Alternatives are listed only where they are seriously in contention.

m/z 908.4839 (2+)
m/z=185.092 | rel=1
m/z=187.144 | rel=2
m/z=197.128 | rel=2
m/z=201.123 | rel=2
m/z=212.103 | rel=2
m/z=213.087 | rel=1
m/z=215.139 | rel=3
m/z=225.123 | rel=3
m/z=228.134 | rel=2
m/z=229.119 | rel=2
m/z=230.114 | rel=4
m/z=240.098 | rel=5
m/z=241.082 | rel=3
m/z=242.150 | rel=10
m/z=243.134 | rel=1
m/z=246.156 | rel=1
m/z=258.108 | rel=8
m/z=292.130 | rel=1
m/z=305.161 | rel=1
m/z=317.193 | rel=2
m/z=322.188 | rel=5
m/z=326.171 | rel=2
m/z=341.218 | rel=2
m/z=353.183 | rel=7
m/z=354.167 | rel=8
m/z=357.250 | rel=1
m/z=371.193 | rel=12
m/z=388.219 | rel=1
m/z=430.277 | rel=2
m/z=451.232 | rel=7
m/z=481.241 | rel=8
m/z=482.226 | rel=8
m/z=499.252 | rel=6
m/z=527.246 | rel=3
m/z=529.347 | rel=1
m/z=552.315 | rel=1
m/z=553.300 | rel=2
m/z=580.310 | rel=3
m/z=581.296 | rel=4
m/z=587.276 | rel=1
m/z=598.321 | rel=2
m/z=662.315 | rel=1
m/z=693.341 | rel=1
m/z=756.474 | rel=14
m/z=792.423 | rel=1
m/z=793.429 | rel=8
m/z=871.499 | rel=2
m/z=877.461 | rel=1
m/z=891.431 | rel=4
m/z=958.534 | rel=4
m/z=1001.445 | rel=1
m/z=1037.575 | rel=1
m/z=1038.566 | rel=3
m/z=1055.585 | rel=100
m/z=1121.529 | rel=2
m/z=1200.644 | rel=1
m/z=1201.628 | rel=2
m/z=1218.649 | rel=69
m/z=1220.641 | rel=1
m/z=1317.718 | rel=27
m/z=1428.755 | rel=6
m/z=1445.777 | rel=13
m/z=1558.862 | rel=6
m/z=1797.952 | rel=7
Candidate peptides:
1. QELQVYPSDNLVLAAR (prob. 99%)
Calculated mass: 1814.9527 Da; Mass error: +0.3 ppm; Bonds covered: 12 of 15; Protein match: Periodic tryptophan protein 1 (PWP1, P21304); Position in protein: 136-151; Neutral mass: 1814.953 Da
What each peak is:
- y2, 246.156
- y3, 317.193
- y4, 430.277
- y5, 529.347
- y7, 756.474
- y8, 871.499
- y9, 958.534
- y10, 1055.585
- y11, 1218.649
- y12, 1317.718
- y13, 1445.777
- y14, 1558.862
- b2, 258.108
- b3, 371.193
- b4, 499.252
- b5, 598.321
- y10-H2O, 1037.575
- y10-NH3, 1038.566
- y11-H2O, 1200.644
- y11-NH3, 1201.628
- y13-NH3, 1428.755
- b2-H2O, 240.098
- b2-NH3, 241.082
- b3-H2O, 353.183
- b3-NH3, 354.167
- b4-H2O, 481.241
- b4-NH3, 482.226
- b5-H2O, 580.310
- b5-NH3, 581.296
- a2, 230.114
- internal-PS, 185.092
- internal-EL-CO, 215.139
- internal-EL-H2O, 225.123
- internal-QV, 228.134
- internal-LQ, 242.150
- internal-EL, 243.134
- internal-LQV, 341.218
- internal-PSDNL, 527.246

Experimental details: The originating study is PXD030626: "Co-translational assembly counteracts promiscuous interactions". The analysed material came from Saccharomyces cerevisiae. Experimental condition: material: affinity pull-down eluate. Peptides were generated by digestion with trypsin. Analysis was carried out on Orbitrap Fusion Lumos. Where isotope peaks gave a fragment's charge, it was converted to its singly charged m/z.